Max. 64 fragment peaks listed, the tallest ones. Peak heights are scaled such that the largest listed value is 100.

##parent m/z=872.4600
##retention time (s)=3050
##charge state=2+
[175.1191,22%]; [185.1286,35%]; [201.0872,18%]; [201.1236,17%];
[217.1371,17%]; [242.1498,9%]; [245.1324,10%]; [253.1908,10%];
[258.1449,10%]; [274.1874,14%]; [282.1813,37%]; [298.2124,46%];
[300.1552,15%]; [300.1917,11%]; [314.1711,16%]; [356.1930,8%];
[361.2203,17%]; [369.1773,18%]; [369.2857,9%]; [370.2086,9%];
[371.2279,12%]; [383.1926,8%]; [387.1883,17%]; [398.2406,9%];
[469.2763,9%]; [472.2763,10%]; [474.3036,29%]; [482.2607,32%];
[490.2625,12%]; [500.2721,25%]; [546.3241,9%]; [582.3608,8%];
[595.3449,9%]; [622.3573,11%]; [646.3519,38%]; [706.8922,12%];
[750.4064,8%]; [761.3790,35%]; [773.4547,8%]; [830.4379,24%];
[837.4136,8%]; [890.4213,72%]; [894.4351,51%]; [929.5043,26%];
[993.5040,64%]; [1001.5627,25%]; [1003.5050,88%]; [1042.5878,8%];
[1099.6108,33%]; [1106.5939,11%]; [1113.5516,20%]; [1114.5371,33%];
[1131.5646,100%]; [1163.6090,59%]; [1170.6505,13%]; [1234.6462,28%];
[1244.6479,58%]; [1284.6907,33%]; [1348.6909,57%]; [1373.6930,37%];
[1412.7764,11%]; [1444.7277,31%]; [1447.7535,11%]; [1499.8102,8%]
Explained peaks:
  1131.56 y10
  1003.51 y9
  890.42 y8
  1244.65 y11
  646.35 y6
  282.18 b3-H2O
  1373.69 y12
  761.38 y7
  1114.54 y10-NH3
  482.26 b5-H2O
  1444.73 y13
  474.30 y4
  500.27 b5
  175.12 y1
  1113.55 y10-H2O
  201.09 internal AE
  387.19 internal SVAE
  361.22 y3
  201.12 b2
  314.17 internal AEI
  300.16 internal VAE
  274.19 y2
  371.23 b4
  300.19 b3
  472.28 a5
  258.14 internal SVA
  242.15 internal IQ
  595.34 b6-H2O
Top candidate: LSVAEIQLEN(deam)GDISVR
P(correct): 99%
Runners-up: none found
Elemental formula: C74H126N20O28
Precursor mass error: +0.2 ppm
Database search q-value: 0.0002
Protein match: Phycobiliprotein ApcE (apcE, Q55544)
Organism: Synechocystis sp.

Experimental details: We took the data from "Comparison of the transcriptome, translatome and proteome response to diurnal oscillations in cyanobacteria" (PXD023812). The sample analysed here came from Synechocystis sp. PCC 6803 substr. GT-I. Sample details: strain: PCC 6803 substrain GT-I; material: cells; medium: BG-11; setting: turbidostat photobioreactor, artificial day-night light regime, 7% CO2. Protein cleavage by trypsin. Instrument used: Q Exactive HF. Fragmentation used: HCD.